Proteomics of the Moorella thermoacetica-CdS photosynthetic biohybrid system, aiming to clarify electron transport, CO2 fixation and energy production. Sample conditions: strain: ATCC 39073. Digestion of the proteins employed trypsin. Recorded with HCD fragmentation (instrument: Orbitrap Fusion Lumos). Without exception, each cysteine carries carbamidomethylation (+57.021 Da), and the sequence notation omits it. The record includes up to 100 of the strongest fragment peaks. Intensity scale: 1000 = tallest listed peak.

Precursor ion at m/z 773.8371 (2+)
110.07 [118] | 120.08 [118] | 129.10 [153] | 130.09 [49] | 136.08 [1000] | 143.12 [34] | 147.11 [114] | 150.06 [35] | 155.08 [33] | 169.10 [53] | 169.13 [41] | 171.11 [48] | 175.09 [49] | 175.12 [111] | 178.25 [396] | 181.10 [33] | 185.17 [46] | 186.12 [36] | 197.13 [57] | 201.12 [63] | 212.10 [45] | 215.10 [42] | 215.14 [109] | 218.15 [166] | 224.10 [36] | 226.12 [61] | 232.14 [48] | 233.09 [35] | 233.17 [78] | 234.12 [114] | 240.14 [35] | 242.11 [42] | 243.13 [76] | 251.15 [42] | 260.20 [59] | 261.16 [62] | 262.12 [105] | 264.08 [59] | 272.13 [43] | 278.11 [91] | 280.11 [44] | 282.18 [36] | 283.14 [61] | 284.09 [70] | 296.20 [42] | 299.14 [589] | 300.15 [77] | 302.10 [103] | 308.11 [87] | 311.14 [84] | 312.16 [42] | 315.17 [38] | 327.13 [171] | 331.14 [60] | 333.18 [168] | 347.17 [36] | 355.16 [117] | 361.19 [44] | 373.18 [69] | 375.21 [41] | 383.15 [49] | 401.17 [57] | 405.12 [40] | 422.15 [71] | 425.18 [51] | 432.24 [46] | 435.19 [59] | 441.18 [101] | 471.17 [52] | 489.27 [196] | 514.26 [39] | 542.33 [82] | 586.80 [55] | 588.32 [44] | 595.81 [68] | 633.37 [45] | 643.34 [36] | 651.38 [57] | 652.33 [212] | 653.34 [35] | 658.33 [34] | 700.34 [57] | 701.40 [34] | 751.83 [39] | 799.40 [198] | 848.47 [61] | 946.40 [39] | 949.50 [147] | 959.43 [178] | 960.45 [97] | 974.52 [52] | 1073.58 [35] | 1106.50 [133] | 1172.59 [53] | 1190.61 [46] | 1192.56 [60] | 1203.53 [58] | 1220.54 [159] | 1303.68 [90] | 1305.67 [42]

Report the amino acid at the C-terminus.
K (lysine).

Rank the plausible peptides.
- YYNFCFYGVDAK (confident, 99%)

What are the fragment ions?
120.08 (F immonium), 129.10 (y1-18), 130.09 (y1-17), 136.08 (Y immonium), 147.11 (y1), 201.12 (y2-17), 215.10 (internal VD), 218.15 (y2), 234.12 (internal NF-28), 262.12 (internal NF), 272.13 (internal GVD), 278.11 (internal YN), 280.11 (internal FC-28), 283.14 (internal FY-28), 299.14 (a2), 308.11 (internal FC), 311.14 (internal FY), 315.17 (y3-18), 327.13 (b2), 333.18 (y3), 422.15 (internal NFC), 425.18 (internal YNF), 432.24 (y4), 435.19 (internal YGVD), 441.18 (b3), 489.27 (y5), 652.33 (y6), 799.40 (y7), 959.43 (y8), 1106.50 (y9), 1220.54 (y10)

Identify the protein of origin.
Serine hydroxymethyltransferase (glyA, Q2RFW7), residues 137 to 148.

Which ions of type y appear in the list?
y1, y2, y3, y4, y5, y6, y7, y8, y9 and y10.